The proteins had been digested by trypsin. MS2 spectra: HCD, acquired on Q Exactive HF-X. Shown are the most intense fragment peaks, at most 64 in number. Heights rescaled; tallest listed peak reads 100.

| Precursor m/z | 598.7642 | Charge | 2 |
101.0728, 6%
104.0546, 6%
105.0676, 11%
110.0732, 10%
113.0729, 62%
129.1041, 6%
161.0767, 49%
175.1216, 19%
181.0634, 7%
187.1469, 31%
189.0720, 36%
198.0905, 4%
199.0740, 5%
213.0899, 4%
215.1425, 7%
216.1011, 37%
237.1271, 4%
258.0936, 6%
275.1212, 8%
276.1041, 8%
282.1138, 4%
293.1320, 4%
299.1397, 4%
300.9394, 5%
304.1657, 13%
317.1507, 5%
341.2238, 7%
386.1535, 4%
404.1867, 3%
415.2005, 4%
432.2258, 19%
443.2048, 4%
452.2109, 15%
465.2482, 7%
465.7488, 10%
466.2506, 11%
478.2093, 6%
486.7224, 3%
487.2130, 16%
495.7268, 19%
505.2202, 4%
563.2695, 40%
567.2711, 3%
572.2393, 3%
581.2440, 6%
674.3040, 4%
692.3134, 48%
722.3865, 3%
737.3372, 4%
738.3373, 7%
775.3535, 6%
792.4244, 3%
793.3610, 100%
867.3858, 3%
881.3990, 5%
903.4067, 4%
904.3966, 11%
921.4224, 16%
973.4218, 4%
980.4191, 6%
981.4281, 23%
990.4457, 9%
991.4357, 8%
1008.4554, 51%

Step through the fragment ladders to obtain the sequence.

The precursor ion (m/z 598.7642, charge 2+) has a neutral mass of 1195.514 Da.

In the y series, reading runs from the C-terminus and begins at water plus a proton (19.018):
y1 175.1216: +156.1038 = R
y2 304.1657: +129.0441 = E
y3 432.2258: +128.0601 = Q
y4 563.2695: +131.0437 = M
y5 692.3134: +129.0439 = E
y6 793.3610: +101.0476 = T
y7 921.4224: +128.0614 = Q
y8 1008.4554: +87.0330 = S
Delta mass, final y ion to intact peptide (MH+): 188.07 = tentatively G + M, or S + T, order unknown

b series | from N-terminus | start H+ (1.007):
b2 189.0720: +188.0647 = tentatively G + M, or S + T, order unknown
b3 276.1041: +87.0321 = S

That gives [gap 188.0647]SQTEMQER; these steps do not settle the rest.

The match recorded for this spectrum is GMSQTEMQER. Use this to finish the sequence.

GM weighs 188.062, for the gap of 188.0647.
Calculated mass 1195.496 Da; observed 1195.514 Da.

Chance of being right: 0.99
Explained peaks: 175.1216 (y1) | 304.1657 (y2) | 432.2258 (y3) | 563.2695 (y4) | 692.3134 (y5) | 793.3610 (y6) | 921.4224 (y7) | 1008.4554 (y8) | 189.0720 (b2) | 276.1041 (b3) | 415.2005 (y3-NH3) | 674.3040 (y5-H2O) | 775.3535 (y6-H2O) | 903.4067 (y7-H2O) | 904.3966 (y7-NH3) | 452.2109 (y7-H2O++) | 990.4457 (y8-H2O) | 991.4357 (y8-NH3) | 495.7268 (y8-H2O++) | 258.0936 (b3-H2O) | 386.1535 (b4-H2O) | 161.0767 (a2) | 198.0905 (int(SQ-H2O)) | 216.1011 (int(SQ)) | 299.1397 (int(SQT-H2O)) | 317.1507 (int(SQT)) | 101.0728 (imm(Q)) | 104.0546 (imm(M))